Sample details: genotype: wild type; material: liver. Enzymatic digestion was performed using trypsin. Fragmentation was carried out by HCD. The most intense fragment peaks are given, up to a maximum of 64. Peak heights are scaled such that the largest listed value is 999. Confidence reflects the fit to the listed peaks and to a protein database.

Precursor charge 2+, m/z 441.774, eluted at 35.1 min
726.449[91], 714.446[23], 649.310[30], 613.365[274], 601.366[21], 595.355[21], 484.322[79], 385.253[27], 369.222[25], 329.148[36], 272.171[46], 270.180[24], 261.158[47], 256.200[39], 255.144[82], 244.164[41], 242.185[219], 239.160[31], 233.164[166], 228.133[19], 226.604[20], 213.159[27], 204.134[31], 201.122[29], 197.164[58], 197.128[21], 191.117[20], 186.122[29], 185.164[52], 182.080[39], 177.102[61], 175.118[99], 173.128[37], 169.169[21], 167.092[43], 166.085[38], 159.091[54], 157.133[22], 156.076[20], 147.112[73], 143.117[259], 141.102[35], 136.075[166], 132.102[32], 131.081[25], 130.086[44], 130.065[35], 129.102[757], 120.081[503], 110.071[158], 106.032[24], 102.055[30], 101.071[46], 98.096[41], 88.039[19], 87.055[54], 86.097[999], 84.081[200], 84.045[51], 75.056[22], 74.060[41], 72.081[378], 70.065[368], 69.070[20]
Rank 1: (+57.02)-VIEVLPR [0.75]
Measured neutral mass: 881.533 Da
Annotation:
175.118 → y1
272.171 → y2
385.253 → y3
484.322 → y4
613.365 → y5
726.449 → y6
270.180 → b2
255.144 → y2-NH3
595.355 → y5-H2O
129.102 → a1
242.185 → a2
185.164 → internal-VL-CO
213.159 → internal-VL
70.065 → Imm-P
72.081 → Imm-V
84.045 → Imm-E-H2O
86.097 → Imm-L/I
102.055 → Imm-E